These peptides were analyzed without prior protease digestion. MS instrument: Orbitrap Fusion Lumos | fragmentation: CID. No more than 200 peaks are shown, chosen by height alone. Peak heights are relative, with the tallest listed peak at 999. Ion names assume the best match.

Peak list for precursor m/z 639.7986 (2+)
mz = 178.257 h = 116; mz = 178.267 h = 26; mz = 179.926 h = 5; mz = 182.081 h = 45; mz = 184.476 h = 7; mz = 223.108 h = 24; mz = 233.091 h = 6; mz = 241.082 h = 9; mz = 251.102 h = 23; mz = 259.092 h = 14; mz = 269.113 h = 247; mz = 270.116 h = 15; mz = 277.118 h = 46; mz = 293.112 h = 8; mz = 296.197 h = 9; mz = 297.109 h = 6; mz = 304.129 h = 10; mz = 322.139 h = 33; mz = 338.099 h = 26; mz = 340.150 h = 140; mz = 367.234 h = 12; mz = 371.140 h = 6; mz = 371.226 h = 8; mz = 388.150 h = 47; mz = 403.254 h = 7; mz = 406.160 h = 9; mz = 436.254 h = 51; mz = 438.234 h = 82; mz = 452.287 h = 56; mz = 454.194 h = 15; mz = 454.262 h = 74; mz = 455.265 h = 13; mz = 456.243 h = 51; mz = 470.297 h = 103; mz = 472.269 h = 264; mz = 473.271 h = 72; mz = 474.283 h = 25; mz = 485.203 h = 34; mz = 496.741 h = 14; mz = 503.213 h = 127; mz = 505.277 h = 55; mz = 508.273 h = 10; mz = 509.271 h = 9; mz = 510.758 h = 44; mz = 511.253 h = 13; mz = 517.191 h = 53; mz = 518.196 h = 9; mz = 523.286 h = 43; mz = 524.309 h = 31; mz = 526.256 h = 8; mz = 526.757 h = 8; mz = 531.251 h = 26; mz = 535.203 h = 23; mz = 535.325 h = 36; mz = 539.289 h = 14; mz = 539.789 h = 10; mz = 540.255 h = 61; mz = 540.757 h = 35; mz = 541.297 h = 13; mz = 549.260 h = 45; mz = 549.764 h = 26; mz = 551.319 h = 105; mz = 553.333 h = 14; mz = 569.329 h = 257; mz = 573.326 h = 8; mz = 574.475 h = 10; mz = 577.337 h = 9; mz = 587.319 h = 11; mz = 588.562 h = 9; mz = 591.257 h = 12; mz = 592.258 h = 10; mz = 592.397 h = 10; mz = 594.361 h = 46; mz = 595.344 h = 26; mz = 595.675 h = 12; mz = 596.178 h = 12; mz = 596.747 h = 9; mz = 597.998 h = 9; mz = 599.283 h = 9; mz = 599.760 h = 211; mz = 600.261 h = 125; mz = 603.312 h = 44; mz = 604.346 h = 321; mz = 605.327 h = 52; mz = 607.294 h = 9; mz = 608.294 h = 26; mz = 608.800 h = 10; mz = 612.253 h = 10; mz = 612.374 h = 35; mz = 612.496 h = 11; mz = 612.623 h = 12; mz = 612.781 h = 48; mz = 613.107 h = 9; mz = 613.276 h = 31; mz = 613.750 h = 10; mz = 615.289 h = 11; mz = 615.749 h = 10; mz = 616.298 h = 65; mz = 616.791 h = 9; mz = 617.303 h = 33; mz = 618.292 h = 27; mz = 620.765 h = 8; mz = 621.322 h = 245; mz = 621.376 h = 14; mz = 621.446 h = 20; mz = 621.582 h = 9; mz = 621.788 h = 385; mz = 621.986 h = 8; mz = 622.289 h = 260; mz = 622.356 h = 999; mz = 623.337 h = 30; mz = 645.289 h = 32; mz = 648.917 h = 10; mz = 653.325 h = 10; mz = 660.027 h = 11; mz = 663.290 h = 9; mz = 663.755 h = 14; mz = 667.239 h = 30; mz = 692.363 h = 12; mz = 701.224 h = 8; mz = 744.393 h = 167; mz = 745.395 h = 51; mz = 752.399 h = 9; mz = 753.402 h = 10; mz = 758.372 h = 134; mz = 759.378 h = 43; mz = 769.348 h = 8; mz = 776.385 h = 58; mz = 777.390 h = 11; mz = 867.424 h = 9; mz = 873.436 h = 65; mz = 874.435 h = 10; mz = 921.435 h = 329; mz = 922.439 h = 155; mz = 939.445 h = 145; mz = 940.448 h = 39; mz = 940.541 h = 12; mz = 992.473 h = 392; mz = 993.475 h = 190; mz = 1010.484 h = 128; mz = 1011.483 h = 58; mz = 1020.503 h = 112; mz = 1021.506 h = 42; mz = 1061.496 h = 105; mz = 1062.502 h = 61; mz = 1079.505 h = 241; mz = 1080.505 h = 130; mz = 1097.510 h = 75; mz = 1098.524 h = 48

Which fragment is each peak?
182.081 (y1) | 269.113 (y2) | 340.150 (y3) | 503.213 (y4) | 616.298 (y5) | 744.393 (y6) | 873.436 (y7) | 1020.503 (y8) | 510.758 (y8^2+) | 259.092 (b2) | 406.160 (b3) | 535.203 (b4) | 776.385 (b6) | 939.445 (b7) | 1010.484 (b8) | 1097.510 (b9) | 549.260 (b9^2+) | 251.102 (y2-18) | 322.139 (y3-18) | 485.203 (y4-18) | 241.082 (b2-18) | 388.150 (b3-18) | 517.191 (b4-18) | 645.289 (b5-18) | 758.372 (b6-18) | 921.435 (b7-18) | 992.473 (b8-18) | 496.741 (b8-18^2+) | 1079.505 (b9-18) | 540.255 (b9-18^2+) | 371.226 (int. EKL) | 270.116 (y2 13C) | 518.196 (b4-18 13C) | 540.757 (b9-18^2+ 13C) | 549.764 (b9^2+ 13C) | 617.303 (y5 13C) | 745.395 (y6 13C) | 759.378 (b6-18 13C) | 777.390 (b6 13C) | 874.435 (y7 13C) | 922.439 (b7-18 13C) | 940.448 (b7 13C) | 993.475 (b8-18 13C) | 1011.483 (b8 13C) | 1021.506 (y8 13C) | 1080.505 (b9-18 13C)

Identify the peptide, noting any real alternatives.
EEFEKLYASY
Confidence: high, 99%
Runners-up: none close

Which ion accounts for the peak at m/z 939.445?
Ion: b7. m/z: 939.445. Corresponds to the first 7 residues (EEFEKLY), charge 1+.

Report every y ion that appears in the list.
y1, y2, y3, y4, y5, y6, y7 and y8.

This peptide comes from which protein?
Ribonucleoside-diphosphate reductase large subunit (RRM1, P23921), residues 365 to 374.